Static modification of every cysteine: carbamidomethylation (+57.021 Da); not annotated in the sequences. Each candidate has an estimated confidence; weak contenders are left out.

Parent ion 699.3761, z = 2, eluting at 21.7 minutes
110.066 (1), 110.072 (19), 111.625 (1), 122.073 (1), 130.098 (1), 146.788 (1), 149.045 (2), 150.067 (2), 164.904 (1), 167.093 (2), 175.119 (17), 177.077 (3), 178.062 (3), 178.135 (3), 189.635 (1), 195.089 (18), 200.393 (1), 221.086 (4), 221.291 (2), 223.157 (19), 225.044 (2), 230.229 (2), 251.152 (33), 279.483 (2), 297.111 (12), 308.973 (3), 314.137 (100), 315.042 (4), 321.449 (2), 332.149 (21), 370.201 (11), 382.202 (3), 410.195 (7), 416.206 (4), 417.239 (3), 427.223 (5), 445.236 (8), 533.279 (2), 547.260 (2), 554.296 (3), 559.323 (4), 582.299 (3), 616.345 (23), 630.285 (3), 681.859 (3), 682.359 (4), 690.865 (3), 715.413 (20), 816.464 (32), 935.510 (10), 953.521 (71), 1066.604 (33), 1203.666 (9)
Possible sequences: {"GHHLHTVGGVVER": "near certain"}
Modified residues: none; Molecular formula: C60H96N22O17; Theoretical neutral mass: 1396.7324 Da; Mass error: +3.8 ppm; Explained intensity: 83%; Cleavages seen: 8 of 12; Neutral mass: 1396.738 Da
Ions assigned:
175.119: y1
559.323: y5
616.345: y6
715.413: y7
816.464: y8
953.521: y9
1066.604: y10
1203.666: y11
195.089: b2
332.149: b3
445.236: b4
582.299: b5
935.510: y9-H2O
177.077: b2-H2O
314.137: b3-H2O
427.223: b4-H2O
167.093: a2
417.239: a4
554.296: a5
690.865: p-NH3^2
223.157: internal HL-CO
251.152: internal HL
110.072: immonium H

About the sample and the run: The biological material was derived from Homo sapiens. The technique used to fragment the peptides was HCD.